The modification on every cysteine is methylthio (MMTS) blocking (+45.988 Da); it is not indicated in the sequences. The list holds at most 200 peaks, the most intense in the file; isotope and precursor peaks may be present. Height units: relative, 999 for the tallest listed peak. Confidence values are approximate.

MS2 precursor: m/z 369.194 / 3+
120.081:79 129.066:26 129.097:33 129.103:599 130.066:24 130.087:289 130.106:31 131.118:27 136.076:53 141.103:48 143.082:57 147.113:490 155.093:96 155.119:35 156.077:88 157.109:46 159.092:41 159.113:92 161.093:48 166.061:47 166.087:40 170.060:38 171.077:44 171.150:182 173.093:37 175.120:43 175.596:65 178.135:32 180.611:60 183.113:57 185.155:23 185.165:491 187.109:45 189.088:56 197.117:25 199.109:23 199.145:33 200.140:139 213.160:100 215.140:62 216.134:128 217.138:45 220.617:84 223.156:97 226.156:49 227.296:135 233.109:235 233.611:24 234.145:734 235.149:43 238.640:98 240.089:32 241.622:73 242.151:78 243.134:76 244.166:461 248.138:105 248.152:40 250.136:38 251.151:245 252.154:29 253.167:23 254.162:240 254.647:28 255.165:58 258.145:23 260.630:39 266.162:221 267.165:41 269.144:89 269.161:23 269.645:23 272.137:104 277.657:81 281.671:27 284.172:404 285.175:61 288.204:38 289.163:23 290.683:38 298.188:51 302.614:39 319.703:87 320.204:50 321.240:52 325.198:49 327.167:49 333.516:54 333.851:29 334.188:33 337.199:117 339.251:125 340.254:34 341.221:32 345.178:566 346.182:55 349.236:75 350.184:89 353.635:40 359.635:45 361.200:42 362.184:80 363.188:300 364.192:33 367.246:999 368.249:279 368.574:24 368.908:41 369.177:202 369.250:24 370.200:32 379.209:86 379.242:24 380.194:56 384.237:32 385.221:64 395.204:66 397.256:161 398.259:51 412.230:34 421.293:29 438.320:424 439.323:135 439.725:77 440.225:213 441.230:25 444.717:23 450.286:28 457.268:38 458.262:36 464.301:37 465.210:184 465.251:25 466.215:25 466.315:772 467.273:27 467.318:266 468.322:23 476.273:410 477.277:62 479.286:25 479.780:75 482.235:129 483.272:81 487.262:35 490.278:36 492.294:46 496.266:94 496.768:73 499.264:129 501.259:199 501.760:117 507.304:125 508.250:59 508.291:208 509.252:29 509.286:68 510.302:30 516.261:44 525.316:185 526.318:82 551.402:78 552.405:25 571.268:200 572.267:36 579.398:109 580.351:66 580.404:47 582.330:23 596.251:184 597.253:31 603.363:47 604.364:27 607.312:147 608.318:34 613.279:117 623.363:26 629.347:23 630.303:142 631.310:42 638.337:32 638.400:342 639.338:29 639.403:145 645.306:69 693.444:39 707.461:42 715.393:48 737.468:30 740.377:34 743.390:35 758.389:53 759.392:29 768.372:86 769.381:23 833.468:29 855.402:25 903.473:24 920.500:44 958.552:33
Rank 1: NLRN[Deamidated]MLESK
Confidence: fair, 75%
Alternative assignments: N[Deamidated]LRNMLESK (speculative, 15%)
Annotation (first sequence):
y2: 234.145
y1-H2O: 129.103
y3-H2O: 345.178
y1: 147.113
y4: 476.273
y3: 363.188
y1-NH3: 130.087
y5: 607.312
b5: 630.303
a2: 200.140
b4-NH3: 482.235
b4: 499.264
y2-H2O: 216.134
b5-NH3: 613.279
y4++: 238.640
y8++: 496.266
y7++: 439.725
b4-NH3++: 241.622
y8++ isotope: 496.768
int(LRN[Deamidated]): 385.221
y4 isotope: 477.277
y3-H2O isotope: 346.182
a6: 715.393
y2-H2O isotope: 217.138
int(LRN[Deamidated]M): 516.261
y2 isotope: 235.149
b5 isotope: 631.310
b4++: 250.136
y3-H2O++: 173.093
y4-H2O: 458.262
y8-H2O++: 487.262
b6: 743.390
y5 isotope: 608.318
y3 isotope: 364.192
b3: 384.237
y1-H2O isotope: 130.106
b7-NH3: 855.402

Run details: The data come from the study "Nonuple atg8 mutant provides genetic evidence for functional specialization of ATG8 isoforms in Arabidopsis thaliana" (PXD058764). The sample was obtained from Arabidopsis thaliana. Experimental condition: strain: Col-0; material: seedlings, 7-day-old; extract: streptavidin pull-down of biotinylated proteins, on-bead trypsin digest. Cleavage enzyme: trypsin. The measurements used Orbitrap Exploris 480 as the mass spectrometer and HCD for fragmentation.